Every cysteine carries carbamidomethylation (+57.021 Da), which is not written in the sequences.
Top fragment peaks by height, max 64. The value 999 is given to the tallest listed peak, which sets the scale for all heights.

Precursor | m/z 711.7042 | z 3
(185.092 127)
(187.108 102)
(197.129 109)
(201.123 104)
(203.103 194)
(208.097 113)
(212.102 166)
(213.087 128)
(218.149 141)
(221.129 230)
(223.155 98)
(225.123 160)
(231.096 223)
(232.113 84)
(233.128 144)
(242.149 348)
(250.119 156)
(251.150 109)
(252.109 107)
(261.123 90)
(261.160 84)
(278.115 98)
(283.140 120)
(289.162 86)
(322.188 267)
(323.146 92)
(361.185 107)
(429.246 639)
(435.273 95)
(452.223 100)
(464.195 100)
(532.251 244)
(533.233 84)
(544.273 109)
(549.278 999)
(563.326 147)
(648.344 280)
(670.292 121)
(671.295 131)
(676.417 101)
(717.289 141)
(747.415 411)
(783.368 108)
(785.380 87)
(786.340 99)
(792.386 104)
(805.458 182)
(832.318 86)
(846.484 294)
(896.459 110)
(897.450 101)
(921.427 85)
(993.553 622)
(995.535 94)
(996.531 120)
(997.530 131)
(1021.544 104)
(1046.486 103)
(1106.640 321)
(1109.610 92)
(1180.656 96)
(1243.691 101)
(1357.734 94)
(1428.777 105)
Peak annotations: 289.162 [y3 +GGR], 452.223 [y4 +Y], 549.278 [y5 +P], 648.344 [y6 +V], 747.415 [y7 +V], 846.484 [y8 +V], 993.553 [y9 +F], 1106.640 [y10 +L], 1243.691 [y11 +H], 1357.734 [y12 +N], 1428.777 [y13 +A], 242.149 [b2 +LQ], 532.251 [y5-NH3], 225.123 [b2-NH3], 278.115 [int. YGG], 323.146 [int. ANH], 464.195 [int. NYW]
Possible sequences: {"LQNYWANHLFVVVPYGGR": 0.99}
PTMs: none; Formula: C102H145N27O24; Calculated monoisotopic mass: 2132.0956 Da; Protein match: Dynein heavy chain (LMXM_14_1060, E9APV2); Protein positions: 837-854; Observed mass: 2132.091 Da

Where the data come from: This one is from Leishmania mexicana MHOM/GT/2001/U1103. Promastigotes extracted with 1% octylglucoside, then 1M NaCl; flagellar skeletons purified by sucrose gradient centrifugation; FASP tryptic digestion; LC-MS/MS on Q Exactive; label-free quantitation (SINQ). Sample details: strain: MHOM/GT/2001/U1103 Cas9 T7; material: flagellar skeletons (axonemes) of promastigotes; genotype: parental (Cas9 T7); extract: detergent- and salt-insoluble flagellar skeleton fraction. Cleaved with trypsin. Note that the data were acquired on Q Exactive with HCD fragmentation.